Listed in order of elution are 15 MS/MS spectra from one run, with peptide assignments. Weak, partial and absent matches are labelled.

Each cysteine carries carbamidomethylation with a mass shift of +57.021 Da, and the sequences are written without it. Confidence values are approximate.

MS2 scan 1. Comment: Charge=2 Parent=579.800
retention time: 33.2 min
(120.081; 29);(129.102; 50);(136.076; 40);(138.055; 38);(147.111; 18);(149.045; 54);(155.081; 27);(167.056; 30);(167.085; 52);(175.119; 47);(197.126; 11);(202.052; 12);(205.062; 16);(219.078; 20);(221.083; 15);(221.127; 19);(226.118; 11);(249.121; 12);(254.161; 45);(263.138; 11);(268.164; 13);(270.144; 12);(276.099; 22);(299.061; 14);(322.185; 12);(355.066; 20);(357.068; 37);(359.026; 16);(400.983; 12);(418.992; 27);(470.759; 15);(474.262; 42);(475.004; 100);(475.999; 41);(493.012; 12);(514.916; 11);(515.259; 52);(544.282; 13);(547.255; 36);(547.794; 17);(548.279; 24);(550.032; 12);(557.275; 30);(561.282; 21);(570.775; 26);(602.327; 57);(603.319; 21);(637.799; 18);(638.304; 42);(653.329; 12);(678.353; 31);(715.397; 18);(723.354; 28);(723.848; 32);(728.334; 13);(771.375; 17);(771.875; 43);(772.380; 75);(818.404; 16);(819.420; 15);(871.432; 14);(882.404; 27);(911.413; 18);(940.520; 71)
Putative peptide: AM[+15.9949]GPALGAGIER
Confidence: 0.99
Other possibilities: none
Peak assignments:
- 155.081: b2-CH4SO
- 175.119: y1
- 219.078: b2
- 276.099: b3
- 470.759: y10²⁺
- 474.262: y4
- 544.282: y11²⁺
- 557.275: b6
- 602.327: y6
- 678.353: b9-CH4SO
- 715.397: y7
- 940.520: y10

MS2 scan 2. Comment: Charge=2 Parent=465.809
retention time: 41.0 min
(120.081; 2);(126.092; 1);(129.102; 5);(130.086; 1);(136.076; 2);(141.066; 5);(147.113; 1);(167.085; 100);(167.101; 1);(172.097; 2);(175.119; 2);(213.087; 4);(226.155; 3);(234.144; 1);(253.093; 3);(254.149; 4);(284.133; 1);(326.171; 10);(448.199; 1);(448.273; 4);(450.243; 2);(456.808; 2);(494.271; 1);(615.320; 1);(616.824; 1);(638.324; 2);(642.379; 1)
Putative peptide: no confident match

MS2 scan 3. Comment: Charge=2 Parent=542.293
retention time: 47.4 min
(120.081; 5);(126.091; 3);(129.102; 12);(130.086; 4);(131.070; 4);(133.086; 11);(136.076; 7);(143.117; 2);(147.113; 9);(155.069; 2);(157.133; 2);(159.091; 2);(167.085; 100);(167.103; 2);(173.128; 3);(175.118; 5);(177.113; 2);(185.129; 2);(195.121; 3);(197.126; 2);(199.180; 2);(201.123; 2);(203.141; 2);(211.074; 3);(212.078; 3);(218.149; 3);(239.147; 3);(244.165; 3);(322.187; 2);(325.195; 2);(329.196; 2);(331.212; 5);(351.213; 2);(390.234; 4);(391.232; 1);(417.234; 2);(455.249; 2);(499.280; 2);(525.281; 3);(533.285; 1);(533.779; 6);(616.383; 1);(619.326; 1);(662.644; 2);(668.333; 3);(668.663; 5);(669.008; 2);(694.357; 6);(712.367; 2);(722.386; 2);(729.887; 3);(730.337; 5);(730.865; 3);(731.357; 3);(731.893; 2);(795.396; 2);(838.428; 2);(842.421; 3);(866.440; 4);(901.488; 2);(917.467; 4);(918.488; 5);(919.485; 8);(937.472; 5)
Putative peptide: KHGLEETAAK
Confidence: 0.45
Other possibilities: none
Peak assignments:
- 129.102: y1-H2O
- 130.086: y1-NH3
- 147.113: y1
- 201.123: y2-NH3
- 218.149: y2
- 390.234: y4
- 533.285: prec-H2O²⁺
- 533.779: prec-NH3²⁺
- 694.357: b6
- 795.396: b7
- 866.440: b8
- 937.472: b9

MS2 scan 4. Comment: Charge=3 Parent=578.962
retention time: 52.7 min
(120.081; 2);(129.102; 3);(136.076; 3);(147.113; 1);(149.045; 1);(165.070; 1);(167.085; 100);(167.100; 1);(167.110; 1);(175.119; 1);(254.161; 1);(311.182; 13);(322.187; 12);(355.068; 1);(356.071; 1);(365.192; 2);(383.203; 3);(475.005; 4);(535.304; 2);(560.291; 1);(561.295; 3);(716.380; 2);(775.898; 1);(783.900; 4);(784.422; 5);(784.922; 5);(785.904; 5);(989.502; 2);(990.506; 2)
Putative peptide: TGKTQTSNVTN[+0.9840]KNDPK selected as M+1
Confidence: 0.15
Other possibilities: TGKTQTSN[+0.9840]VTNKNDPK selected as M+1, probability 0.15; TGKTQTSNVTNKN[+0.9840]DPK selected as M+1, probability 0.15
Peak assignments (first sequence):
- 129.102: y1-H2O
- 147.113: y1

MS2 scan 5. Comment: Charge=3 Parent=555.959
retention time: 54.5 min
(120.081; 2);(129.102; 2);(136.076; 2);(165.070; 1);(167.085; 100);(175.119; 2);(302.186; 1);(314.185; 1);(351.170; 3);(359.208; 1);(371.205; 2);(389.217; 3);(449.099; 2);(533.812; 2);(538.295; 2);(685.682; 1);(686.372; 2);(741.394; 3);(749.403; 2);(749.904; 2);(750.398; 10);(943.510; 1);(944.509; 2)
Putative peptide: IAGFDERVTVMASLR selected as M+1
Confidence: 0.40
Other possibilities: none
Peak assignments:
- 120.081: imm. F
- 175.119: y1
- 371.205: b4-H2O
- 389.217: b4

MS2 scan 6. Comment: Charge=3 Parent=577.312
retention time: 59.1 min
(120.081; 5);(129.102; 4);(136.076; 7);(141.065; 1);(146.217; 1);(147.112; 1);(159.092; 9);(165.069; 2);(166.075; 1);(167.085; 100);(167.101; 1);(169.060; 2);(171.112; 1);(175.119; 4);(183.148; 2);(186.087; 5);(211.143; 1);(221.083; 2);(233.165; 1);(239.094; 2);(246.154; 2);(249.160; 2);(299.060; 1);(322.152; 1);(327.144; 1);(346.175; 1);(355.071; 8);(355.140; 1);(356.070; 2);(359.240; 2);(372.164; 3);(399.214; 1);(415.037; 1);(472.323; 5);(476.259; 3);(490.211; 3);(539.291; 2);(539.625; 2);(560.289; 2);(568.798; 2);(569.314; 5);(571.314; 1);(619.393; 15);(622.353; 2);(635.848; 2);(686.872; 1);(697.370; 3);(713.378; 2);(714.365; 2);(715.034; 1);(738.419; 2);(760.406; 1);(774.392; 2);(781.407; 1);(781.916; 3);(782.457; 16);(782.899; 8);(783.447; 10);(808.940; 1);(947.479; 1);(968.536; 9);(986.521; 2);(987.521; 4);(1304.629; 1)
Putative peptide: no confident match

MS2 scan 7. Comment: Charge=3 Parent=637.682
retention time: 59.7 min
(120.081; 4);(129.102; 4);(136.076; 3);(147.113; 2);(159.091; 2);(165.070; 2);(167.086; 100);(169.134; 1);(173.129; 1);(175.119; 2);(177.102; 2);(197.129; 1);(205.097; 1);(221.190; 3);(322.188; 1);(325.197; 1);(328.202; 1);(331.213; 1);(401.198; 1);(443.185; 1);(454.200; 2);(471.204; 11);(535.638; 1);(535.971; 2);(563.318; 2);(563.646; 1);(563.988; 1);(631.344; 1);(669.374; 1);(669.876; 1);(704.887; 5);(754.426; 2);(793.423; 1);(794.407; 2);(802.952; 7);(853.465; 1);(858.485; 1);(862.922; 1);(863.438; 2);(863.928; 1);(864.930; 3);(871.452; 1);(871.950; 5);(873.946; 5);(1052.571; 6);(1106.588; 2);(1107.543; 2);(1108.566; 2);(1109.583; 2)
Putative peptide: GFTPVAFAMLGVTTVRSR selected as M+1
Confidence: 0.90
Other possibilities: none
Peak assignments:
- 120.081: imm. F
- 175.119: y1
- 177.102: a2
- 205.097: b2
- 535.638: y15³⁺
- 535.971: y15³⁺ iso1
- 631.344: prec-H2O³⁺
- 669.374: y12²⁺
- 669.876: y12²⁺ iso1
- 704.887: y13²⁺
- 754.426: y14²⁺
- 802.952: y15²⁺
- 853.465: y16²⁺
- 858.485: y8-NH3

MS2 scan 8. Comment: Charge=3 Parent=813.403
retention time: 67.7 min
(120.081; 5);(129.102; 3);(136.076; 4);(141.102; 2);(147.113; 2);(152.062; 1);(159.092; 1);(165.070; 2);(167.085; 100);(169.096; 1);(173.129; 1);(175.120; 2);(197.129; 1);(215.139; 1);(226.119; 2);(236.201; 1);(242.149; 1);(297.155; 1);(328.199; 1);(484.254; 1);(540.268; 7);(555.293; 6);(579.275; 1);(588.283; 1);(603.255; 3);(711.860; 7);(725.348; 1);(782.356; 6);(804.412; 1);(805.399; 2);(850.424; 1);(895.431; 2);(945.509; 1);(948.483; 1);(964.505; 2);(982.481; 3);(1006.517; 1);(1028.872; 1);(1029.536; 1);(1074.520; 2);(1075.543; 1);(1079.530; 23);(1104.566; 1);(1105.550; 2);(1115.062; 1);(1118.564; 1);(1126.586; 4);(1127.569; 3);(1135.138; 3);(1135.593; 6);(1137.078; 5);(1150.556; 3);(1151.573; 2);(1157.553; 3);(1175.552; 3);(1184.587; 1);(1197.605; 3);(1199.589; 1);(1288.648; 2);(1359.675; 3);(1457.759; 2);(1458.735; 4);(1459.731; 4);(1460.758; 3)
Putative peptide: APPW[+3.9949]VPAM[+15.9949]GFTLAPSLGCFVGSR
Confidence: 0.85
Other possibilities: none
Peak assignments:
- 120.081: imm. F
- 141.102: a2
- 159.092: imm. W
- 169.096: b2
- 175.120: y1
- 484.254: int PPW[+3.9949]V
- 540.268: y10²⁺
- 555.293: b5
- 725.348: y6
- 782.356: y7
- 895.431: y8
- 982.481: y9
- 1074.520: b10
- 1079.530: y10
- 1150.556: y11
- 1157.553: b11-H2O
- 1175.552: b11
- 1288.648: b12
- 1359.675: b13

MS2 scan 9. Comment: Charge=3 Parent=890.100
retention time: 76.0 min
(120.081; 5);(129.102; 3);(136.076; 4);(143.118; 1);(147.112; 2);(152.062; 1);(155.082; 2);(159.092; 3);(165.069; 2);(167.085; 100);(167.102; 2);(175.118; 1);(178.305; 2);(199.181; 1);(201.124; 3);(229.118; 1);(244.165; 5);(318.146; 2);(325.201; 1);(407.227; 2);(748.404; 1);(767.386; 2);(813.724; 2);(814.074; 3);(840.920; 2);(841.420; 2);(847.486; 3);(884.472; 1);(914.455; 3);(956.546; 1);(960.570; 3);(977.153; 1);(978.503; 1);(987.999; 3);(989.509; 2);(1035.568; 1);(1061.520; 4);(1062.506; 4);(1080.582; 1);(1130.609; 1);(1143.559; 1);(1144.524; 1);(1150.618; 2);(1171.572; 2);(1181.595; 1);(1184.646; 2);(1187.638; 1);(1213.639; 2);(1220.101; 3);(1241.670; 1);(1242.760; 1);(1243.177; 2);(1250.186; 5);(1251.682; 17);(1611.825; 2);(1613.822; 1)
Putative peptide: EVPGYFFFFGGYELSRSFFASGR selected as M+1
Confidence: 0.90
Other possibilities: none
Peak assignments:
- 120.081: imm. F
- 136.076: imm. Y
- 175.118: y1
- 201.124: a2
- 229.118: b2
- 767.386: y14²⁺
- 840.920: y15²⁺
- 841.420: y15²⁺ iso1
- 914.455: y16²⁺
- 987.999: y17²⁺
- 1061.520: y18²⁺
- 1171.572: y20²⁺
- 1220.101: y21²⁺

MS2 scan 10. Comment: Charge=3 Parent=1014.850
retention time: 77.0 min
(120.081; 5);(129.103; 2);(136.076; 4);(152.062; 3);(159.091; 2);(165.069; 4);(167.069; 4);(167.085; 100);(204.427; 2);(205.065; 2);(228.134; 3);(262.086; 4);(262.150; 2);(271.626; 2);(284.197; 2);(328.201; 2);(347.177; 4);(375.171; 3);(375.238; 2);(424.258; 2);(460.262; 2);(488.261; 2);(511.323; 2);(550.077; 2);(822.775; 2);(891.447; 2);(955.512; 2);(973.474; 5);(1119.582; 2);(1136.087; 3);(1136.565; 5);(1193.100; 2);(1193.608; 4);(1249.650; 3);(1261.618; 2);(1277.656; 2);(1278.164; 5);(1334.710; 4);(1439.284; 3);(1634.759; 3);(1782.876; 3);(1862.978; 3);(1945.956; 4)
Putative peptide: GM[+15.9949]GILGLINLVYFSEN[+0.9840]YTSEAHQILSR
Confidence: 0.30
Other possibilities: GM[+15.9949]GILGLINLVYFSENYTSEAHQ[+0.9840]ILSR, probability 0.25; GM[+15.9949]GILGLIN[+0.9840]LVYFSENYTSEAHQILSR, probability 0.20
Too few site-determining ions to place the modification firmly.
Peak assignments (first sequence):
- 120.081: imm. F
- 136.076: imm. Y
- 205.065: b2
- 262.086: b3
- 262.150: y2
- 347.177: a4
- 375.171: b4
- 375.238: y3
- 424.258: b5-CH4SO
- 460.262: a5
- 488.261: b5
- 973.474: y16²⁺
- 1136.565: y19²⁺
- 1193.100: y20²⁺
- 1193.608: y20²⁺ iso1
- 1249.650: y21²⁺
- 1278.164: y22²⁺
- 1334.710: y23²⁺
- 1782.876: y15

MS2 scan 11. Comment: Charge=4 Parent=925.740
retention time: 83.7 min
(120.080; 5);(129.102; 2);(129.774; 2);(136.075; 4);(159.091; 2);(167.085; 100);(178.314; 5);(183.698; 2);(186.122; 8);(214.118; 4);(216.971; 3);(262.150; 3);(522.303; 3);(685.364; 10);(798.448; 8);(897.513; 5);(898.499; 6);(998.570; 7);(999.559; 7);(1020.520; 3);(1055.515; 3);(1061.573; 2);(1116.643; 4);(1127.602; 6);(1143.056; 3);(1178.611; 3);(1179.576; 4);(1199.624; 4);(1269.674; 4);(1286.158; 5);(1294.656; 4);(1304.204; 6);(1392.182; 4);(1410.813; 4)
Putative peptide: NVFENPTM[+15.9949]VQFDHRILGITSVTAITVLYFLSR selected as M+2
Confidence: 0.45
Other possibilities: NVFEN[+0.9840]PTM[+15.9949]VQFDHRILGITSVTAITVLYFLSR selected as M+1, probability 0.10
Either deamidation, or the instrument picked a heavier isotope.
Peak assignments (first sequence):
- 120.080: imm. F
- 136.075: imm. Y
- 186.122: a2
- 214.118: b2
- 262.150: y2
- 522.303: y4
- 685.364: y5
- 798.448: y6
- 897.513: y7
- 998.570: y8
- 1055.515: b18-H2O²⁺

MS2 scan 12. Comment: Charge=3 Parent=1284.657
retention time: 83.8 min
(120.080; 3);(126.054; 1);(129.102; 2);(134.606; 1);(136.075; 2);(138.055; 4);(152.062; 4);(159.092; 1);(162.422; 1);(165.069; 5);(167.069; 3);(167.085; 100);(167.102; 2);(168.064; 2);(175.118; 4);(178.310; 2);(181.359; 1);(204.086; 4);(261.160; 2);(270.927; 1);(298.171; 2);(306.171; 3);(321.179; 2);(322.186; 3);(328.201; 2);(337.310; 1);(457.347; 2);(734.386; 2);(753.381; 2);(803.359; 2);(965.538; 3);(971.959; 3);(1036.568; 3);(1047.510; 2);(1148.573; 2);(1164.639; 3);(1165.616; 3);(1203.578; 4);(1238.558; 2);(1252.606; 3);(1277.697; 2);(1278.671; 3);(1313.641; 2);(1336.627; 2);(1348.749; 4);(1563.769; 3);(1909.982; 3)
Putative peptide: unidentified

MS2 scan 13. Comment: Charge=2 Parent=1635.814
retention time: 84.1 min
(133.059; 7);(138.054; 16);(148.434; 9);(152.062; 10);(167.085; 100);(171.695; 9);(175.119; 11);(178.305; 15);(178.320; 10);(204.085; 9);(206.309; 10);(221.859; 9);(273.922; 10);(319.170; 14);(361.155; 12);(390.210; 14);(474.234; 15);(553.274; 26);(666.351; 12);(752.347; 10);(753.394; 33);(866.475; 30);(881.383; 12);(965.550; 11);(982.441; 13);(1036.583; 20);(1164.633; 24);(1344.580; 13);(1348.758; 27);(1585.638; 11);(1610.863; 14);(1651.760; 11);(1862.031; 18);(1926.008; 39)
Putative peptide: MTQIMFETFNVPAM[+15.9949]YVAIQAVLSLYASGR selected as M+3
Confidence: 0.60
Other possibilities: MTQIMFETFN[+0.9840]VPAM[+15.9949]YVAIQAVLSLYASGR selected as M+2, probability 0.20
Either deamidation, or the instrument picked a heavier isotope.
Peak assignments (first sequence):
- 175.119: y1
- 319.170: y3
- 361.155: b3
- 390.210: y4
- 474.234: b4
- 553.274: y5
- 666.351: y6
- 752.347: b6
- 753.394: y7
- 866.475: y8
- 881.383: b7
- 965.550: y9
- 982.441: b8
- 1036.583: y10
- 1164.633: y11
- 1348.758: y13
- 1610.863: y15
- 1926.008: y18

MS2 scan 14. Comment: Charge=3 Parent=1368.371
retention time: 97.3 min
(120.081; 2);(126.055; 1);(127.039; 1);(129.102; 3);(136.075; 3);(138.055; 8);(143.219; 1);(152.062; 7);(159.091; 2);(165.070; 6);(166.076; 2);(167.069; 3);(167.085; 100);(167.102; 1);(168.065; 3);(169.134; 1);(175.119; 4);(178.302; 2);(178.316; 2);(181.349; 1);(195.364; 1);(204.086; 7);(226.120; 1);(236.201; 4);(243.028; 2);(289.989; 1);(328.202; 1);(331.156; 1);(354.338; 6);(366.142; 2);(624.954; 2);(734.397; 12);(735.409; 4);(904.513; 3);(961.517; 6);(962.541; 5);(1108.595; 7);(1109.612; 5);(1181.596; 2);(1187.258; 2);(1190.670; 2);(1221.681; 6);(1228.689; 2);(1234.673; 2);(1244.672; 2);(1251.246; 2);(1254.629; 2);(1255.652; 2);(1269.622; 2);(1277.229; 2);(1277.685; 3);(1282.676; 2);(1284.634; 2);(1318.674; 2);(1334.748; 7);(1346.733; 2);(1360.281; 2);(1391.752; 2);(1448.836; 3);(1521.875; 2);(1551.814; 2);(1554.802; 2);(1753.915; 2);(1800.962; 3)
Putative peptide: LYQLDKSTFSFWSGLYSETEGTLILLFGGIPYLWR selected as M+2
Confidence: 0.55
Other possibilities: none
Peak assignments:
- 120.081: imm. F
- 136.075: imm. Y
- 159.091: imm. W
- 175.119: y1
- 734.397: y5
- 904.513: y7
- 961.517: y8
- 1108.595: y9
- 1221.681: y10
- 1334.748: y11

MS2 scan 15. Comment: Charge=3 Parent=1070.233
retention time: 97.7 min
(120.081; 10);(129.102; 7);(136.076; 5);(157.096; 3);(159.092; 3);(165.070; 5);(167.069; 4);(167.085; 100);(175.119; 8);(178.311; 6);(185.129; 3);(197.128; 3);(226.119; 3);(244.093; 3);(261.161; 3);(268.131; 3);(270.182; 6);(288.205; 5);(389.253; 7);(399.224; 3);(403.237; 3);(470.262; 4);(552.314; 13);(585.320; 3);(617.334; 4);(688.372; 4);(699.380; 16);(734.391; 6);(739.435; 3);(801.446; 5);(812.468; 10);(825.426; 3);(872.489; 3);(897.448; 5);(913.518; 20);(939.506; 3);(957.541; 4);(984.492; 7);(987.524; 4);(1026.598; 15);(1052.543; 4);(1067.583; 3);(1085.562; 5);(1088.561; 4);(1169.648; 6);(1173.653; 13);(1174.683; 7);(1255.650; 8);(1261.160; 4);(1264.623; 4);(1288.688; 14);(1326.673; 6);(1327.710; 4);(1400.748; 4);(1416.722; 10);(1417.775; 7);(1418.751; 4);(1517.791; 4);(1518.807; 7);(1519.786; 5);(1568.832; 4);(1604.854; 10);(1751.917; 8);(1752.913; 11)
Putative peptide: GVIPSTLAFALADTVFSTQDFLTLFYTLR selected as M+1
Confidence: 0.85
Other possibilities: none
Peak assignments:
- 120.081: imm. F
- 129.102: a2
- 136.076: imm. Y
- 157.096: b2
- 175.119: y1
- 270.182: b3
- 288.205: y2
- 389.253: y3
- 399.224: int IPST
- 403.237: int LAFA
- 470.262: int PSTLA
- 552.314: y4
- 699.380: y5
- 739.435: b8
- 812.468: y6
- 913.518: y7
- 957.541: b10
- 1026.598: y8
- 1173.653: y9
- 1288.688: y10
- 1517.791: y12
- 1604.854: y13
- 1751.917: y14
- 1752.913: y14 iso1

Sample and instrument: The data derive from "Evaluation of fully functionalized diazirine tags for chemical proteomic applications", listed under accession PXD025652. Sample: Homo sapiens. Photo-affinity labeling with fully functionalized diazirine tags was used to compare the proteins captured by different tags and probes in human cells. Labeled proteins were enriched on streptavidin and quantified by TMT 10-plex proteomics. enzyme=trypsin. Mass spectrometer Orbitrap Fusion Lumos, fragmentation HCD.